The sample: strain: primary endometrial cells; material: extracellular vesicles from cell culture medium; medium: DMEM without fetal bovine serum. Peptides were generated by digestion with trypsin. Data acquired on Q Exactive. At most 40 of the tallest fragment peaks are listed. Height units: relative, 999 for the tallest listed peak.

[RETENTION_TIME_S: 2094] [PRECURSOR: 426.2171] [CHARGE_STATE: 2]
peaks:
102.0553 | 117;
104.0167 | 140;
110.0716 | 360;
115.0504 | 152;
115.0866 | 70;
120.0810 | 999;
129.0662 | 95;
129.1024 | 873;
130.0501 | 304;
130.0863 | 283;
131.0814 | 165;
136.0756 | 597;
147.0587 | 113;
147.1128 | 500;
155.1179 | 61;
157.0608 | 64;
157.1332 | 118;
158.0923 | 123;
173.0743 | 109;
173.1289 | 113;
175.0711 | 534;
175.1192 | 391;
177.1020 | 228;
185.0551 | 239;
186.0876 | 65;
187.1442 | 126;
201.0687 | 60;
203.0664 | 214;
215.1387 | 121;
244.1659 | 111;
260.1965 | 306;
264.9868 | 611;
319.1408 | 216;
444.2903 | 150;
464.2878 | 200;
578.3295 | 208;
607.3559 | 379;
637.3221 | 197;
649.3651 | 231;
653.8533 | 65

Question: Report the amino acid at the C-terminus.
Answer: K (lysine).

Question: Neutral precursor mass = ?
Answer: The expression (m/z − 1.00728) × 2 evaluates to 850.420 Da.

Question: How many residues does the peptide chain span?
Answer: Residues: 8.

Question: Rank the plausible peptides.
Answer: DSANGFLK - very high

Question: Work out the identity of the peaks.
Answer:
y(1) 147.1128
y(2) 260.1965
y(4) 464.2878
y(5) 578.3295
y(6) 649.3651
b(2) 203.0664
y(1)-H2O 129.1024
y(1)-NH3 130.0863
b(2)-H2O 185.0551
a(2) 175.0711
internal NGF 319.1408
imm. F 120.0810